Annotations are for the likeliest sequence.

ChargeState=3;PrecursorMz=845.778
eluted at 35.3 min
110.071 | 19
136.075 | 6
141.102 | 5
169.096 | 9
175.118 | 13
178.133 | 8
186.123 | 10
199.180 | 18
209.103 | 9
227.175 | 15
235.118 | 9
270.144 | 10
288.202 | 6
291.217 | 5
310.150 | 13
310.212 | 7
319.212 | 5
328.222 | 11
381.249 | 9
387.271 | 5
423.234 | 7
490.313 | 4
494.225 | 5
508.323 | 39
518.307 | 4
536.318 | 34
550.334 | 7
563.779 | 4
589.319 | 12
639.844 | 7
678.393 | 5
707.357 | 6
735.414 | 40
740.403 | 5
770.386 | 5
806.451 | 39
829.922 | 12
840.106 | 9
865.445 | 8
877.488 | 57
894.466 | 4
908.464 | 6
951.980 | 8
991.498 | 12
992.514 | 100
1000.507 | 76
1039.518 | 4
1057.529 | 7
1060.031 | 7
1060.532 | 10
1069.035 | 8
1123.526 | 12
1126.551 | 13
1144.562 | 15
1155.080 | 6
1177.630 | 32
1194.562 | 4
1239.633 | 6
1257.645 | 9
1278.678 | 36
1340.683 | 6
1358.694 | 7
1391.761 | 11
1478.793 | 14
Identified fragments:
175.118 → y1
288.202 → y2
387.271 → y3
550.334 → y4
678.393 → y5
735.414 → y6
806.451 → y7
877.488 → y8
992.514 → y9
1177.630 → y10
589.319 → y10^2
1278.678 → y11
639.844 → y11^2
1391.761 → y12
1478.793 → y13
908.464 → y16^2
951.980 → y17^2
1000.507 → y18^2
1069.035 → y19^2
1155.080 → y21^2
770.386 → y21^3
227.175 → b2
328.222 → b3
536.318 → b5
894.466 → b9
1057.529 → b10
1144.562 → b11
1257.645 → b12
1358.694 → b13
829.922 → b15^2
865.445 → b16^2
991.498 → y18-18^2
1060.031 → y19-18^2
1060.532 → y19-17^2
310.212 → b3-18
381.249 → b4-18
518.307 → b5-18
1039.518 → b10-18
1126.551 → b11-18
563.779 → b11-18^2
1239.633 → b12-18
1340.683 → b13-18
199.180 → a2
508.323 → a5
840.106 → p-17^3
209.103 → internal-AH
235.118 → internal-HP
310.150 → internal-TAH
423.234 → internal-LTAH
110.071 → imm H
136.075 → imm Y
Matches:
* LLTAHPSSSYSLTK[+57.0215]DAAGQYVLR: 90%
Formula: C112H179N31O36 | Matched intensity: 90% | Bonds covered: 20 of 22 | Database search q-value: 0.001 | Residues whose order the peaks leave open: none

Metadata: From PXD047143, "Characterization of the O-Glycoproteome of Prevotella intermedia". The biological material was derived from Prevotella intermedia ATCC 25611 = DSM 20706. Recorded for this sample: strain: ATCC 25611. The protein sample was treated with trypsin for digestion. Source instrument: Orbitrap Fusion Lumos.